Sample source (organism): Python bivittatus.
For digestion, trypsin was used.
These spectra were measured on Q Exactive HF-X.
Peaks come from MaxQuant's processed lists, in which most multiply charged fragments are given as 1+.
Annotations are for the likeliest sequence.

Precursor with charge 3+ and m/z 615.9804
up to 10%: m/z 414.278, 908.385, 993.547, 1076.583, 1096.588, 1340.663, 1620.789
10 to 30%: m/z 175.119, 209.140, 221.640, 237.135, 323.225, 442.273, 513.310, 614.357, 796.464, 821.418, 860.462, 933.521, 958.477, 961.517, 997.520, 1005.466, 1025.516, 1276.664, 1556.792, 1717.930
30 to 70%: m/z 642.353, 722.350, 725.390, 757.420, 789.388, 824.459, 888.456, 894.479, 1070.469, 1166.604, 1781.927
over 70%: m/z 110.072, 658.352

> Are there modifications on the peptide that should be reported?
Yes. The peptide carries the following: a TMTpro tag on the N-terminus, oxidation on M4 and oxidation on M10.

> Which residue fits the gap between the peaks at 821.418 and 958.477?
gap=137.059; residue=histidine (H); residue mass=137.059

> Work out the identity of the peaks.
110.072 → imm(H)
658.352 → y6-CH4SO
789.388 → b4
757.420 → y7-CH4SO
642.353 → b3
725.390 → b4-CH4SO
894.479 → y8-CH4SO
824.459 → b5-CH4SO
722.350 → y6
888.456 → b5
175.119 → y1
961.517 → b6-CH4SO
442.273 → b1
821.418 → y7
997.520 → a6
958.477 → y8
1025.516 → b6
209.140 → internal-VH-CO
860.462 → a5
221.640 → b1++
614.357 → a3
237.135 → internal-VH
513.310 → b2
414.278 → a1
993.547 → y9-CH4SO
1340.663 → y12-CH4SO

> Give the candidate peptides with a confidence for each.
[TMTpro]-HAEM[Oxidation]VHVGLM[Oxidation]TER, probability 0.99